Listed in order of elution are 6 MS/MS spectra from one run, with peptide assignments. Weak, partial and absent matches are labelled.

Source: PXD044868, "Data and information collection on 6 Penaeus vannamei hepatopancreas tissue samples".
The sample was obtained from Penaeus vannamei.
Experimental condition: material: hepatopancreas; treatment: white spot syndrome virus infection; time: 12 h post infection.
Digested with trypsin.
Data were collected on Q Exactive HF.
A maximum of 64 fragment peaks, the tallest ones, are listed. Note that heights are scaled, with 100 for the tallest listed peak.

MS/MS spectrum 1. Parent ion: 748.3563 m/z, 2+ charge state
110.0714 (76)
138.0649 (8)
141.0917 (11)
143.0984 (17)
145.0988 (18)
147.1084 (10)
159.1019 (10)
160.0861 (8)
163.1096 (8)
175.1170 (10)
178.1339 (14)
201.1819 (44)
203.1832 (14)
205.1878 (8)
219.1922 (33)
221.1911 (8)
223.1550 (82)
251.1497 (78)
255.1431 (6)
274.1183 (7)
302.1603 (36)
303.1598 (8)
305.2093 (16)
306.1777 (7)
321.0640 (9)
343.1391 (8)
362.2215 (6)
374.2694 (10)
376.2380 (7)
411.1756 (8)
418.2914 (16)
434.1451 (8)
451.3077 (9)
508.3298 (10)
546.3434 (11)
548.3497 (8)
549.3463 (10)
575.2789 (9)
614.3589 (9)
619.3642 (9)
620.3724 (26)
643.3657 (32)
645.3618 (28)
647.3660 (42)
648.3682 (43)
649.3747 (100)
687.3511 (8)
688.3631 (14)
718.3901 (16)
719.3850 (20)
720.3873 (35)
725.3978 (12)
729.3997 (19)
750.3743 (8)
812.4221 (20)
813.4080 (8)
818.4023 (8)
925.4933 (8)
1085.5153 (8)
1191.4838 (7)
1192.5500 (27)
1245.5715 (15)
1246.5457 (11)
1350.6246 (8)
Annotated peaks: 508.3298 = y(2); 725.3978 = y(4); 812.4221 = y(5); 925.4933 = y(6); 1245.5715 = y(8); 251.1497 = b(2); 411.1756 = b(3); 223.1550 = a(2); 110.0714 = Imm-H; 305.2093 = whole tag
Peptide candidates: {"HLC(cam)C(cam)LSGC(cam)GK(itraq8)": "near certain, 99%"}
Formula: C53[13C]7H102N19[15N]O18S3
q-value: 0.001
Protein's organism: Penaeus vannamei
Observed mass: 1494.698 Da
Order taken from the database: H1-L2, G7-C8, G9-K10

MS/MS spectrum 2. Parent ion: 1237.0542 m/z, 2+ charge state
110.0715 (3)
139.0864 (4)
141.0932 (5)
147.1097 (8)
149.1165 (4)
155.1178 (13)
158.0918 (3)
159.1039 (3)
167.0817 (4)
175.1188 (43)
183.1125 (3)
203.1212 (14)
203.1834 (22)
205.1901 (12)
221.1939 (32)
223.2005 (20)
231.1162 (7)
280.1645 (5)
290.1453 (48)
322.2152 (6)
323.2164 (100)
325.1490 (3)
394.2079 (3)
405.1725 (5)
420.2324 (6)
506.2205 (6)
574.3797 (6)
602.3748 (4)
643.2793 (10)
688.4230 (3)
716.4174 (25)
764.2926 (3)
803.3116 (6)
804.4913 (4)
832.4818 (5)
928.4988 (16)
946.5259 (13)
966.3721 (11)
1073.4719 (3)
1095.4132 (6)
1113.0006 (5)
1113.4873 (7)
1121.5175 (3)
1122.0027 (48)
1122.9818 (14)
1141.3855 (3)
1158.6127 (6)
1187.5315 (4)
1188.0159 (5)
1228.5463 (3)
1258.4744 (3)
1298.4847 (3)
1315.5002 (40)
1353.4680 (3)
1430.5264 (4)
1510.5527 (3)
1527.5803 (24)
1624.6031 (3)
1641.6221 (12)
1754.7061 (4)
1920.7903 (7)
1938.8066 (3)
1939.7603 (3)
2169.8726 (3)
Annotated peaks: 175.1188 = y(1); 290.1453 = y(2); 405.1725 = y(3); 506.2205 = y(4); 643.2793 = y(5); 803.3116 = y(6); 966.3721 = y(7); 1095.4132 = y(8); 1258.4744 = y(9); 1315.5002 = y(10); 1430.5264 = y(11); 1527.5803 = y(12); 764.2926 = y(12)++; 1641.6221 = y(13); 1754.7061 = y(14); 1938.8066 = y(16); 832.4818 = b(5); 946.5259 = b(6); 1158.6127 = b(8); 158.0918 = y(1)-NH3; 1298.4847 = y(10)-NH3; 1510.5527 = y(12)-NH3; 1624.6031 = y(13)-NH3; 1920.7903 = y(16)-H2O; 804.4913 = a(5); 1228.5463 = p-NH3++; 110.0715 = Imm-H
Peptide candidates: {"(itraq8)-VMPSINPDGYEYC(cam)HTDDR": "near certain, 99%"}
Formula: C98[13C]7H157N28[15N]O36S2
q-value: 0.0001
Protein's organism: Penaeus vannamei
Observed mass: 2472.094 Da
Order taken from the database: V1-M2, P3-S4

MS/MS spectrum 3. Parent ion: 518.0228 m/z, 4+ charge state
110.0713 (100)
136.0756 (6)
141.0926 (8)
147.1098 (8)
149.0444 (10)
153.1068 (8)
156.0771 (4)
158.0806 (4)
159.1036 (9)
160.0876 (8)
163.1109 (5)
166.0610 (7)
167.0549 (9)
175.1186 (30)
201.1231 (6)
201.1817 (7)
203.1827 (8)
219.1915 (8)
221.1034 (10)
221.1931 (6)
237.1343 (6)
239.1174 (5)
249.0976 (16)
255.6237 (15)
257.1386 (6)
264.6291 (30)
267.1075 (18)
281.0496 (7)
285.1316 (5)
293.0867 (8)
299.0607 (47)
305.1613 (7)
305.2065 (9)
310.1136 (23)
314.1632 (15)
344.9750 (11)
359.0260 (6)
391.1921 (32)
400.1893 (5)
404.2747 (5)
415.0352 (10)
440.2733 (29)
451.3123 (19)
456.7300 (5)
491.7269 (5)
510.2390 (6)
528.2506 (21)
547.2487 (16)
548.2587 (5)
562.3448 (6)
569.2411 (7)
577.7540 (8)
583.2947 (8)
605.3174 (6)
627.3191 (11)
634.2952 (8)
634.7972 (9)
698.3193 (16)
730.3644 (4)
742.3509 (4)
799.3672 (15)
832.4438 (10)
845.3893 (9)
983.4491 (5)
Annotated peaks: none made
Peptide candidates: none found
Observed mass: 2068.062 Da

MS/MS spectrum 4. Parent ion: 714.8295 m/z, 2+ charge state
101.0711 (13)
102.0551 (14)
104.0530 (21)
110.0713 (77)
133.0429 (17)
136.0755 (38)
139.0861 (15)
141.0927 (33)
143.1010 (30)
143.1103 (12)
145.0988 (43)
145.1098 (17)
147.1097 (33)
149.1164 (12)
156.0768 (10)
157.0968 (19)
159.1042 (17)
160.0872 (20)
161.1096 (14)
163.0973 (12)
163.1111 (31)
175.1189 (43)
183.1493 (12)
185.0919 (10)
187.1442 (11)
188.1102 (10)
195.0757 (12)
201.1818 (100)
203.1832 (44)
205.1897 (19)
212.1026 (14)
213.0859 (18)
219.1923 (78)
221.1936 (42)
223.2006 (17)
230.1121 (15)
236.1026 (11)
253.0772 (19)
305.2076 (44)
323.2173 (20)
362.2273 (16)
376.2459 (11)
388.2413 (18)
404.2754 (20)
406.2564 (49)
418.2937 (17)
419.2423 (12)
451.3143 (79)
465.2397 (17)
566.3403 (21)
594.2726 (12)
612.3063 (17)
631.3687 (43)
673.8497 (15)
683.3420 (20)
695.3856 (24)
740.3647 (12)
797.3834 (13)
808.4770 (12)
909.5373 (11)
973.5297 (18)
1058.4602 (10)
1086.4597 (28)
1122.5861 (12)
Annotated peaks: 230.1121 = y(2); 465.2397 = b(1); 612.3063 = b(2); 683.3420 = b(3); 740.3647 = b(4); 797.3834 = b(5); 1086.4597 = b(7); 212.1026 = y(2)-H2O; 213.0859 = y(2)-NH3; 1058.4602 = a(7); 102.0551 = Imm-E; 133.0429 = Imm-C(cam); 305.2076 = whole tag
Peptide candidates: {"(itraq8)-C(cam)FAGGC(cam)ELNP": "very likely, 90%"}
Formula: C53[13C]7H93N16[15N]O19S2
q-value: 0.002
Protein's organism: Penaeus vannamei
Observed mass: 1427.644 Da
Order taken from the database: C6-E7, N9-P10

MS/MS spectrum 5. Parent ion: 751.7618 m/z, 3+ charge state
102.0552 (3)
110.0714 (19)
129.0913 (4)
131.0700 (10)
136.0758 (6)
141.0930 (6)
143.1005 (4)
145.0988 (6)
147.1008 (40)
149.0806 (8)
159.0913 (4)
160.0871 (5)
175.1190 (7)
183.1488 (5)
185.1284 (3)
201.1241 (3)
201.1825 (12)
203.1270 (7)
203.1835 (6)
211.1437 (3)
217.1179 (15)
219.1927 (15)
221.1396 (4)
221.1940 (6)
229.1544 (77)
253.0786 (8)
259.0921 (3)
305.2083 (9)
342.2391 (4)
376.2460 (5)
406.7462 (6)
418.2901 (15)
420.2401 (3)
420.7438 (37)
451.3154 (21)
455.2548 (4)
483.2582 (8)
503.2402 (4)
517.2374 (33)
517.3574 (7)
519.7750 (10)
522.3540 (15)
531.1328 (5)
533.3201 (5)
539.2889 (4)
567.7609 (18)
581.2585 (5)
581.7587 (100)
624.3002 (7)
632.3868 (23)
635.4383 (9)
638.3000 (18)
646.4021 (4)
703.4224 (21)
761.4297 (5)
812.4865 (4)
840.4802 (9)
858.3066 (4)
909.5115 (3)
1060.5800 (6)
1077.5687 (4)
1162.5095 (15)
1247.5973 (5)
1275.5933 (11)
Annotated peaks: 451.3154 = y(1); 522.3540 = y(2); 635.4383 = y(3); 1077.5687 = b(7); 539.2889 = b(7)++; 102.0552 = a(1)
Peptide candidates: {"EK(itraq8)DDTIALAEDILAK(itraq8)": "toss-up, 45%", "anything else": "toss-up, 55%"}
Observed mass: 2252.264 Da

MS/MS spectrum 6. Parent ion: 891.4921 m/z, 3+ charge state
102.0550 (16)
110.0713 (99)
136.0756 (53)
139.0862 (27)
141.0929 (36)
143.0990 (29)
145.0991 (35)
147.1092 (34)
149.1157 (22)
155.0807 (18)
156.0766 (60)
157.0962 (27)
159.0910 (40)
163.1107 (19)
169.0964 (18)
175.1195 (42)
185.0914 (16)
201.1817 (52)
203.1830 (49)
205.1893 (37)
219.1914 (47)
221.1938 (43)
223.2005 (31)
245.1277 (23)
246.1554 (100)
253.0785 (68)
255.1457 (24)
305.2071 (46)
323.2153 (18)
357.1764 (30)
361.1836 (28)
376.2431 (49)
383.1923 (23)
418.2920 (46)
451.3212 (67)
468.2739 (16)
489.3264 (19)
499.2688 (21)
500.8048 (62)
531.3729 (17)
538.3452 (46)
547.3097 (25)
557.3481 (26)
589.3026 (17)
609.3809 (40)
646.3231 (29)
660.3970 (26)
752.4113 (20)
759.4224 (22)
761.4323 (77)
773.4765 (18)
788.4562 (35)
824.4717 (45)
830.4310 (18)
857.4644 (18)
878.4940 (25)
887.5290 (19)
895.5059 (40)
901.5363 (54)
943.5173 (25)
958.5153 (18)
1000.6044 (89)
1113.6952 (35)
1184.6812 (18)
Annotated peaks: 451.3212 = y(1); 538.3452 = y(2); 609.3809 = y(3); 824.4717 = y(5); 895.5059 = y(6); 376.2431 = b(1); 788.4562 = b(6); 901.5363 = b(7); 1000.6044 = b(8); 1113.6952 = b(9); 878.4940 = y(6)-NH3; 102.0550 = Imm-E; 136.0756 = Imm-Y
Peptide candidates: {"(itraq8)-AGQGIGLVIAESYDVASQASK(itraq8)": "near certain, 99%"}
Formula: C103[13C]14H194N30[15N]2O38
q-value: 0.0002
Protein's organism: Penaeus vannamei
Observed mass: 2671.454 Da
Order taken from the database: G2-G6, A10-V15, S17-Q18